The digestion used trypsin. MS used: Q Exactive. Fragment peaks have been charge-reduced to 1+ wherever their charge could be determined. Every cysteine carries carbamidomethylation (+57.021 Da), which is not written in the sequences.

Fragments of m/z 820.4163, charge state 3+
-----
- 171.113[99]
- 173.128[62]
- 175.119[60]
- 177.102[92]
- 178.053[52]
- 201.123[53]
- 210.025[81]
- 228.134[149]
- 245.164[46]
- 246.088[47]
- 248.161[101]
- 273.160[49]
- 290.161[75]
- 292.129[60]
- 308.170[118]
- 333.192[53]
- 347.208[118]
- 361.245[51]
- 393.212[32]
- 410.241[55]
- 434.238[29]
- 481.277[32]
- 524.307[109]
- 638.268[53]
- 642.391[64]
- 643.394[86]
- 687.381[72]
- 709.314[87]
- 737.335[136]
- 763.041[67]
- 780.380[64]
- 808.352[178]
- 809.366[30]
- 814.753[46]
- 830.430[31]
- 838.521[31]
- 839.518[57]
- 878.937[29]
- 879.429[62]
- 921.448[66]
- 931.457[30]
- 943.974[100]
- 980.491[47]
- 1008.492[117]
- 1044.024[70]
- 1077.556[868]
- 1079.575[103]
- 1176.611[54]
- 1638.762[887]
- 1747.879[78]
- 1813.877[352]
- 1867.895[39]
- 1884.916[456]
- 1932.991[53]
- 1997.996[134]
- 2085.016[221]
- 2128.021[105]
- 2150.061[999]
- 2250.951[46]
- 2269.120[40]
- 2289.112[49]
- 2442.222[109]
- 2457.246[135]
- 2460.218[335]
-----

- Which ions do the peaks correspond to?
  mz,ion
248.161,y2
361.245,y3
524.307,y4
980.491,y9
1077.556,y10
1176.611,y11
878.937,y17 2+
1813.877,y18
1884.916,y19
1997.996,y20
2085.016,y21
2289.112,y23
171.113,b2
228.134,b3
1867.895,y19-NH3
292.129,int. GFS

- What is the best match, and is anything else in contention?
  GLGFSIAGGSGNQHVPGDNGIYITK (confident)

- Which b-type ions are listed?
  b2 and b3.